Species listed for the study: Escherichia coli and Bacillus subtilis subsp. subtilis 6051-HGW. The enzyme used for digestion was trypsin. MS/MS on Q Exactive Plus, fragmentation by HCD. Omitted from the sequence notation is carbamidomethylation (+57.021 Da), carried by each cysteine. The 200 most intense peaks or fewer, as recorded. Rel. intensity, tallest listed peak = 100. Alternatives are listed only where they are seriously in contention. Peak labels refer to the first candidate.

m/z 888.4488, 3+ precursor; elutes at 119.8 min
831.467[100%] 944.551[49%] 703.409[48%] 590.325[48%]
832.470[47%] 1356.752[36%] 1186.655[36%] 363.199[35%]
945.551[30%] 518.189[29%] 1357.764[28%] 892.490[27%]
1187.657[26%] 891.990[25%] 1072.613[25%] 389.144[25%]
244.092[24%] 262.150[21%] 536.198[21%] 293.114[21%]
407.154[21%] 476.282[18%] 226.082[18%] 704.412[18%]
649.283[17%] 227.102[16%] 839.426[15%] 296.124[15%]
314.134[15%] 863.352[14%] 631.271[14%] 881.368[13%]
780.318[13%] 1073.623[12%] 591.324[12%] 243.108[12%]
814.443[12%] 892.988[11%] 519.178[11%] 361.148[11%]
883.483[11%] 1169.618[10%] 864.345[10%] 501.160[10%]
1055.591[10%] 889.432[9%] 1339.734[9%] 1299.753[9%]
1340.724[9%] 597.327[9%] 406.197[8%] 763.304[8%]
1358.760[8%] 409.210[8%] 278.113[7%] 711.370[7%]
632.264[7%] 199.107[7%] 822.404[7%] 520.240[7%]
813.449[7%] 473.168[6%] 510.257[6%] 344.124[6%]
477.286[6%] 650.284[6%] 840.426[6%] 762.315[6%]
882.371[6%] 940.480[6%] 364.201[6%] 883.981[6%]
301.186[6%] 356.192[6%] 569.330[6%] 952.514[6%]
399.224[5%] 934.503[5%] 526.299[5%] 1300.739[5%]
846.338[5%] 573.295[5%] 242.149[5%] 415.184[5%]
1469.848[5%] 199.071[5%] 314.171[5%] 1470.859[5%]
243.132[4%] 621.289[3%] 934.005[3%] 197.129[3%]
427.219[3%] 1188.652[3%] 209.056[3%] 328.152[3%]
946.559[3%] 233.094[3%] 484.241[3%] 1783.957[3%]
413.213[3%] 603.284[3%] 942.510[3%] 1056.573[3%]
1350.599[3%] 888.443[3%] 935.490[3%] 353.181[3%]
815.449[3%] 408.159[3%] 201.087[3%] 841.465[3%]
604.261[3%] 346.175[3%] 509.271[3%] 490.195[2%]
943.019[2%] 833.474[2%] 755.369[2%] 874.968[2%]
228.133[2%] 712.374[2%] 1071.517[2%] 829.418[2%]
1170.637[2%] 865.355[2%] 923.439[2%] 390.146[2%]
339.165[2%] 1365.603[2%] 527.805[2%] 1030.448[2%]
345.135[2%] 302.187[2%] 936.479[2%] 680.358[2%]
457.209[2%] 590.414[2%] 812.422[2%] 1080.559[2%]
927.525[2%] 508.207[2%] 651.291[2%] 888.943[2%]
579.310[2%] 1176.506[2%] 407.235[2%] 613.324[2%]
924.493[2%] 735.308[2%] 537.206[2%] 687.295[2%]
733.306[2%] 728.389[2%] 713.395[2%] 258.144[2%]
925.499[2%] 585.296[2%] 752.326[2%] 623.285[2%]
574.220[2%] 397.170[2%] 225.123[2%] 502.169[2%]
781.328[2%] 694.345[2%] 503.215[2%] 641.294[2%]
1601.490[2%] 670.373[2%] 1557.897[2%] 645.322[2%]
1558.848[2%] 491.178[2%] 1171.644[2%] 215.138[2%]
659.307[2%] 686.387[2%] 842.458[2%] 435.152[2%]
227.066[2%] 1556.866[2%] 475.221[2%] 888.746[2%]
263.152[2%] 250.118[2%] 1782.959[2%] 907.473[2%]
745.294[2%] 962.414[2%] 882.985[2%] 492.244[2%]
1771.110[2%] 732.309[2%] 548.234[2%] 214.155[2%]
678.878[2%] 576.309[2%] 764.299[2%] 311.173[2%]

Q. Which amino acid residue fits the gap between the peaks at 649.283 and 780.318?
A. A difference of 131.035 is observed; it matches methionine (M), residue mass 131.040.

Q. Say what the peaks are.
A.
m/z 262.150: y2
m/z 363.199: y3
m/z 476.282: y4
m/z 590.325: y5
m/z 703.409: y6
m/z 831.467: y7
m/z 944.551: y8
m/z 1072.613: y9
m/z 1186.655: y10
m/z 1299.753: y11
m/z 1356.752: y12
m/z 678.878: y12^2
m/z 1469.848: y13
m/z 1556.866: y14
m/z 1782.959: y16
m/z 891.990: y16^2
m/z 942.510: y17^2
m/z 244.092: b2
m/z 407.154: b3
m/z 536.198: b4
m/z 649.283: b5
m/z 780.318: b6
m/z 881.368: b7
m/z 346.175: y3-NH3
m/z 573.295: y5-NH3
m/z 686.387: y6-NH3
m/z 813.449: y7-H2O
m/z 814.443: y7-NH3
m/z 407.235: y7-H2O^2
m/z 927.525: y8-NH3
m/z 1055.591: y9-NH3
m/z 527.805: y9-H2O^2
m/z 1169.618: y10-NH3
m/z 1339.734: y12-NH3
m/z 670.373: y12-NH3^2
m/z 882.985: y16-H2O^2
m/z 883.483: y16-NH3^2
m/z 934.005: y17-NH3^2
m/z 226.082: b2-H2O
m/z 227.066: b2-NH3
m/z 389.144: b3-H2O
m/z 518.189: b4-H2O
m/z 519.178: b4-NH3
m/z 631.271: b5-H2O
m/z 632.264: b5-NH3
m/z 762.315: b6-H2O
m/z 763.304: b6-NH3
m/z 863.352: b7-H2O
m/z 508.207: a4
m/z 621.289: a5
m/z 752.326: a6
m/z 888.443: precursor^3
m/z 197.129: internal-LT-H2O
m/z 199.107: internal-TP
m/z 214.155: internal-QI-CO
m/z 215.138: internal-LT
m/z 225.123: internal-EI-H2O
m/z 227.102: internal-PE
m/z 228.133: internal-LN
m/z 233.094: internal-MT
m/z 242.149: internal-QI
m/z 243.108: internal-NQ
m/z 243.132: internal-EI
m/z 250.118: internal-NY-CO
m/z 258.144: internal-SIG
m/z 278.113: internal-NY
m/z 293.114: internal-YE
m/z 296.124: internal-PES-H2O
m/z 314.134: internal-PES
m/z 328.152: internal-TPE
m/z 356.192: internal-LNQ
m/z 406.197: internal-YEI
m/z 413.213: internal-GLNQ
m/z 415.184: internal-TPES
m/z 427.219: internal-PESI
m/z 475.221: internal-EIMT
m/z 484.241: internal-PESIG
m/z 520.240: internal-NYEI
m/z 597.327: internal-PESIGL
m/z 263.152: y2 isotope
m/z 364.201: y3 isotope
m/z 390.146: b3-H2O isotope
m/z 408.159: b3 isotope
m/z 477.286: y4 isotope
m/z 537.206: b4 isotope
m/z 591.324: y5 isotope
m/z 650.284: b5 isotope
m/z 651.291: b5 2nd isotope
m/z 704.412: y6 isotope
m/z 781.328: b6 isotope
m/z 815.449: y7-NH3 isotope
m/z 832.470: y7 isotope
m/z 833.474: y7 2nd isotope
m/z 882.371: b7 isotope
m/z 883.981: y16-NH3^2 isotope
m/z 892.490: y16^2 isotope
m/z 892.988: y16^2 2nd isotope
m/z 934.503: y17-NH3^2 isotope
m/z 943.019: y17^2 isotope
m/z 945.551: y8 isotope
m/z 946.559: y8 2nd isotope
m/z 1073.623: y9 isotope
m/z 1187.657: y10 isotope
m/z 1188.652: y10 2nd isotope
m/z 1357.764: y12 isotope
m/z 1358.760: y12 2nd isotope
m/z 1470.859: y13 isotope
m/z 1783.957: y16 isotope

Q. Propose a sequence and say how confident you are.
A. ENYEIMTPESIGLNQIQLNLTSR
Confidence in the match: 99%

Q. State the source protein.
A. 2-isopropylmalate synthase (leuA, Q8X9Z8, Escherichia coli), residues 309 to 331.